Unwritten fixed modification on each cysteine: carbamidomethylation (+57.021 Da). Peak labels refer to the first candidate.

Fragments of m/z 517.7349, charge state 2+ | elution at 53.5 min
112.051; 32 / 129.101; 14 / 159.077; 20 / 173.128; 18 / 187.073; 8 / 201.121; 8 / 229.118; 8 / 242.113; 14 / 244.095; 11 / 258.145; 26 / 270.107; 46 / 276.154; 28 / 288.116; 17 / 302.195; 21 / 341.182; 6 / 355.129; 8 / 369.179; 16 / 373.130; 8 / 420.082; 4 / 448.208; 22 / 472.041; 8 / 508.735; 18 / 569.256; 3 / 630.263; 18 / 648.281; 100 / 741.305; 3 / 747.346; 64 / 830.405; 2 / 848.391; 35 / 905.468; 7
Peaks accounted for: y6 648.28, y7 747.35, b3-18 270.11, y8 848.39, y2 276.15, y2-18 258.15, y4 448.21, a2 159.08, y6-18 630.26, int(TV-28) 173.13, parent-18^2+ 508.74, b3 288.12, b4-18 369.18, y1-18 129.10, b2 187.07, int(TV) 201.12, int(VE) 229.12, int(EAGD) 373.13, b6-18 569.26, b8-18 741.31, y8-18 830.41
Putative IDs:
1) DATVEAGDEK [99%]
Elemental formula: C41H67N11O20
Theoretical neutral mass: 1033.4564 Da
Cleavages seen: 5 of 9
Order taken from the database: D1-A2, E5-A6, G7-D8, E9-K10

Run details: The sample comes from Arabidopsis thaliana. Proteins were digested with trypsin. Measured on TripleTOF 5600.